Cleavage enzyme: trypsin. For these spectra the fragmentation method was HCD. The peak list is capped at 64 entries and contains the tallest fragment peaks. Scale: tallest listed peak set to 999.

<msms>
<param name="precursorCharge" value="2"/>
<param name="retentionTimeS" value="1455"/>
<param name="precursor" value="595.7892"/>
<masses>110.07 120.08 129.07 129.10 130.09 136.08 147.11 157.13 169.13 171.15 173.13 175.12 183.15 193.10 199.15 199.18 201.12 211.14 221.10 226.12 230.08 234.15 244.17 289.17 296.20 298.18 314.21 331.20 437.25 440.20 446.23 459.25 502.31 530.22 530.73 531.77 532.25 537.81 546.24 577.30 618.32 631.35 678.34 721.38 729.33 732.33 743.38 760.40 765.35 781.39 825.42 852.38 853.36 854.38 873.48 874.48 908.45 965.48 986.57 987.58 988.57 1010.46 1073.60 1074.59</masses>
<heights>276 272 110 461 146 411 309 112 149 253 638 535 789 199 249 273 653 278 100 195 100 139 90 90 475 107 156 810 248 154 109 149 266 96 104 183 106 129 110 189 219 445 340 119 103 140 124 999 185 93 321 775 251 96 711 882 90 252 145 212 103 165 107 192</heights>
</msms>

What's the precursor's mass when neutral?
1189.564 Da, which is the difference m/z − 1.00728 multiplied by 2.

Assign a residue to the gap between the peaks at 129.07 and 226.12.
The step is 97.05; proline (P) has residue mass 97.05 and matches it.

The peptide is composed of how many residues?
Number of residues: 12.

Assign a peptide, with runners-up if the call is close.
GAPLSSTMDPSK
Posterior probability: 99%

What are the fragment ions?
129.07 b2, 129.10 y1-H2O, 130.09 y1-NH3, 147.11 y1, 226.12 b3, 234.15 y2, 331.20 y3, 446.23 y4, 531.77 y10(2+), 765.35 y7, 852.38 y8, 965.48 y9

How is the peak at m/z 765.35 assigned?
It is y7 at m/z 765.35: the last 7 residues (STMDPSK), charge 1+.

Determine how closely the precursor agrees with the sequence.
Error in ppm: -0.9 (calculated m/z 595.7897).